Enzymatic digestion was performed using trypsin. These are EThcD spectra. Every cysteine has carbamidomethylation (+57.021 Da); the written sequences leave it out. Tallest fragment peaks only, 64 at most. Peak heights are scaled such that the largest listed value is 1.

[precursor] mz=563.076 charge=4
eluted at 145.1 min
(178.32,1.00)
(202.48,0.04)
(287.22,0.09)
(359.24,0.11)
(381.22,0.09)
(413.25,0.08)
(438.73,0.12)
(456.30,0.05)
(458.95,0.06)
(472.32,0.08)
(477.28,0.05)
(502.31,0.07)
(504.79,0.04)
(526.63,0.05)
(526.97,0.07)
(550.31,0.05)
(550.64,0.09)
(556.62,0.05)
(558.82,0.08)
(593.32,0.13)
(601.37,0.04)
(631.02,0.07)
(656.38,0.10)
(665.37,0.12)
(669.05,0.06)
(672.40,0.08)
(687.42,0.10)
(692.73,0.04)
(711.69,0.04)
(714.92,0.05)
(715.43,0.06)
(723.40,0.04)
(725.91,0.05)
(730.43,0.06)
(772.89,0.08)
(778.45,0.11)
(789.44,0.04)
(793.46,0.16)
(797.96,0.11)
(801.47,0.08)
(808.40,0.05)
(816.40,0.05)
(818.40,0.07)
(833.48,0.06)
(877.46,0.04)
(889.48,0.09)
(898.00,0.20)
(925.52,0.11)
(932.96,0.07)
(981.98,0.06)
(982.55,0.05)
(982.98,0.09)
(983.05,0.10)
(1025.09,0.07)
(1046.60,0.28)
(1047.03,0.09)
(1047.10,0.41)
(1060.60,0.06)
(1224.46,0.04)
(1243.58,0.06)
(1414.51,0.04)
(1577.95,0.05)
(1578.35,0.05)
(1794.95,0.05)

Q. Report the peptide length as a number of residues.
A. Residues: 19.

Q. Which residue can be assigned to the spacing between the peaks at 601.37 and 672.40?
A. For a gap of 71.03, the match is alanine (A), with residue mass 71.04.

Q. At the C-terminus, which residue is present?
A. Arginine, symbol R.

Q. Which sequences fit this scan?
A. LRNTYLDPLHLLQAELLAR
Chance of being right: 0.99
Not ruled out: nothing close

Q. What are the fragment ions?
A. 359.24 y3 | 472.32 y4 | 601.37 y5 | 672.40 y6 | 687.42 y12²⁺ | 801.47 y14²⁺ | 456.30 z4 | 656.38 z6 | 793.46 z14²⁺ | 925.52 z16²⁺ | 982.55 z17²⁺ | 1060.60 z18²⁺ | 381.22 b6²⁺ | 438.73 b7²⁺ | 789.44 b13²⁺ | 526.63 b13³⁺ | 550.31 b14³⁺ | 889.48 b15²⁺ | 593.32 b15³⁺ | 631.02 b16³⁺ | 287.22 c2 | 502.31 c4 | 665.37 c5 | 778.45 c6 | 797.96 c13²⁺ | 833.48 c14²⁺ | 898.00 c15²⁺ | 1046.60 c18²⁺ | 558.82 precursor-NH3⁴⁺ | 526.97 b13³⁺ isotope | 550.64 b14³⁺ isotope | 983.05 z17²⁺ isotope | 1047.10 c18²⁺ isotope

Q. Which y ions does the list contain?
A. y3, y4, y5, y6, y12 and y14.

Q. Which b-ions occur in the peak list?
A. b6, b7, b13, b14, b15 and b16.

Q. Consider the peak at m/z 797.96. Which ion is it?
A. Ion c13²⁺ is the peak at m/z 797.96: the first 13 residues (LRNTYLDPLHLLQ), charge 2+.

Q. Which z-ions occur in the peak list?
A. z4, z6, z14, z16, z17 and z18.